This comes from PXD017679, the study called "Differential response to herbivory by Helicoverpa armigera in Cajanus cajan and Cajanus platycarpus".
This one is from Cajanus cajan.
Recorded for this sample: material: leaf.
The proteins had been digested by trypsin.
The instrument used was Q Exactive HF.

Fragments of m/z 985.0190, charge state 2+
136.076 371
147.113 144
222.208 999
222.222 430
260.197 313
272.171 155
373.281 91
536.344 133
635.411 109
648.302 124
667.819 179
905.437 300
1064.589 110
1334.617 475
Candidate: KGDFAESGISNLDVYLLK (prob. 0.90)
Modifications: none
Chemical formula: C89H141N21O29
Calculated monoisotopic mass: 1968.0204 Da
Precursor error: +1.5 ppm
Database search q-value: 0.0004
Matched peaks: 147.113: y_1 +K | 260.197: y_2 +L | 373.281: y_3 +L | 536.344: y_4 +Y | 635.411: y_5 +V | 1064.589: y_9 | 648.302: b_6 | 905.437: b_9 +SGI | 1334.617: b_13 | 667.819: b_13^2 | 136.076: immonium Y